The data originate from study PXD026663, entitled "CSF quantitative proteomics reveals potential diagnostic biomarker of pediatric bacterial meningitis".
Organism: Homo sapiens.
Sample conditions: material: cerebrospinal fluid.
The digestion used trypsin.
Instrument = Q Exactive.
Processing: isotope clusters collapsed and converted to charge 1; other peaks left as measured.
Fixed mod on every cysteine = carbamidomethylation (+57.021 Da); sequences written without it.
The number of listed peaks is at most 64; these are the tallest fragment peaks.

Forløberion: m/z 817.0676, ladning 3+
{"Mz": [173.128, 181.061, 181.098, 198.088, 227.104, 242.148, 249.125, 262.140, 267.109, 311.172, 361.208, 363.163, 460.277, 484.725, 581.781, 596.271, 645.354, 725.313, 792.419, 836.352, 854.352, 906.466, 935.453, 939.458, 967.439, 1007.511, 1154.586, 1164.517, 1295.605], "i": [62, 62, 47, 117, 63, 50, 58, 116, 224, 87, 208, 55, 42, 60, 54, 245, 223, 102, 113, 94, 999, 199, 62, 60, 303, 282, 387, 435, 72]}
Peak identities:
* 262.140 = y2 +DK
* 361.208 = y3 +V
* 460.277 = y4 +V
* 645.354 = y6 +AN
* 792.419 = y7 +F
* 906.466 = y8 +N
* 1007.511 = y9 +T
* 1154.586 = y10 +F
* 267.109 = b2 +HE
* 596.271 = b5 +LTD
* 725.313 = b6 +E
* 363.163 = b6^2
* 854.352 = b7 +E
* 967.439 = b8 +L
* 1295.605 = b11 +QSL
* 836.352 = b7-H2O
* 1164.517 = b10-H2O
* 242.148 = LQ internal
* 249.125 = FT internal
Peptide call: HELTDEELQSLFTNFANVVDK
Certainty: 99%
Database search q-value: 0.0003
Protein match: Afamin (AFM, P43652)
Position in protein: 559-579
Species: Homo sapiens
Precursor neutral mass: 2448.181 Da